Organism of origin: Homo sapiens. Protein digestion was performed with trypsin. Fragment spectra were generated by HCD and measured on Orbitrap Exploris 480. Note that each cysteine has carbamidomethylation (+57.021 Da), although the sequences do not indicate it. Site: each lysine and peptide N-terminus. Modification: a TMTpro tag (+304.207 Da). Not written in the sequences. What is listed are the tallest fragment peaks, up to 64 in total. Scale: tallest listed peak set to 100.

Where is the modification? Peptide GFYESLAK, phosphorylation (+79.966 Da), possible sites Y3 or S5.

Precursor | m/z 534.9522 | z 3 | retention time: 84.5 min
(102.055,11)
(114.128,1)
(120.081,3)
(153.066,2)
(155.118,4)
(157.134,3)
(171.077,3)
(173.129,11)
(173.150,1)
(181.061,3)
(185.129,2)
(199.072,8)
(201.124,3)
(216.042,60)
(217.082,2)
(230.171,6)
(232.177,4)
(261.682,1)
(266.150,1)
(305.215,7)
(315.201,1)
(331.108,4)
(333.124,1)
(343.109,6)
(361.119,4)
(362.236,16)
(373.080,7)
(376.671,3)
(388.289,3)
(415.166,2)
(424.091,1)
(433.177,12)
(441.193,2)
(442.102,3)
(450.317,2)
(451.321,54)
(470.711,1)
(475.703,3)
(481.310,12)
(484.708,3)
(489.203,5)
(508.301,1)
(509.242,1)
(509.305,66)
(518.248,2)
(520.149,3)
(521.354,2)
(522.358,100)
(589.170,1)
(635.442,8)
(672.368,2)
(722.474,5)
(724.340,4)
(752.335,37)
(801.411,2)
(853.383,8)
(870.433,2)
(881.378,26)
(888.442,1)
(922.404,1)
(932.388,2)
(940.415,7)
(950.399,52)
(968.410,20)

Ion evidence (y4 at 722.474, b3 at 752.335 and b4 at 881.378) fits Y3, not S5. Site: Y3. Peptide: GFY[+79.9663]ESLAK.

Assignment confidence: almost certain
Fragment annotation: y2 522.36, b2 509.31, Y(ph) immonium 216.04, y1 451.32, b5-18 950.40, b3 752.34, b4 881.38, b5 968.41, b1 362.24, a2 481.31, E immonium 102.06, internal SL-28 173.13, a4 853.38, internal ES-18 199.07, y3 635.44, a5 940.42, whole tag 305.22, internal Y[+79.9663]E 373.08, y4 722.47, a3 724.34, internal SL 201.12, internal LA-28 157.13, F immonium 120.08, internal FY[+79.9663]E 520.15, internal LA 185.13, internal ES 217.08, y2^2+ 261.68